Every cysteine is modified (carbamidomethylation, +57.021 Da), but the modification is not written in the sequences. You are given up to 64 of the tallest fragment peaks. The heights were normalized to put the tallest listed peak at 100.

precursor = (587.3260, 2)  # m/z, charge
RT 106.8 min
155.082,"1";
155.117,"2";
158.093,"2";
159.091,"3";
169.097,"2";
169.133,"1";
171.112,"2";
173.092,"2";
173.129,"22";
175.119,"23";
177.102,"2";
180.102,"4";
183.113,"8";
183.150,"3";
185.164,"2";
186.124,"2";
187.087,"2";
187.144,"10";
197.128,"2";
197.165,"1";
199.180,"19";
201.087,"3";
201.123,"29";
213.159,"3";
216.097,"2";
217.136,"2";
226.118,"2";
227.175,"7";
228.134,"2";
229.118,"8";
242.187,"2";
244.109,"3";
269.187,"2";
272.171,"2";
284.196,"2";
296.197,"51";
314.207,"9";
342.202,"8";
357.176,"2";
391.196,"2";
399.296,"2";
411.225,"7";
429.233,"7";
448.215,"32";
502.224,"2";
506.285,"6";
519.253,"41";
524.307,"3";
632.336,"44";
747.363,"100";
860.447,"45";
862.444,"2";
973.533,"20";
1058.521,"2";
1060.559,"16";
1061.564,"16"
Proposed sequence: LSLIDLAGSER, probability 99%
Modifications: none
Molecular formula: C50H88N14O18
Calculated mass: 1172.6401 Da
Error: -2.3 ppm
Explained intensity: 86%
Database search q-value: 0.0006
Order not shown by the fragments: S9-E10
Peak identities:
y_1+: 175.119
y_3+: 391.196
y_4+: 448.215
y_5+: 519.253
y_6+: 632.336
y_7+: 747.363
y_8+: 860.447
y_9+: 973.533
y_10+: 1060.559
b_2+: 201.123
b_3+: 314.207
y_1-NH3+: 158.093
y_5-NH3+: 502.224
b_2-H2O+: 183.113
b_3-H2O+: 296.197
b_5-H2O+: 524.307
a_2+: 173.129
int(LI-CO): 199.180
int(AGS): 216.097
int(LI): 227.175
int(ID): 229.118
int(LID): 342.202
int(DLAG): 357.176
int(SLID): 429.233
y_10+ isotope: 1061.564

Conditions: Enzyme used for proteolysis: trypsin. Acquisition instrument: Q Exactive.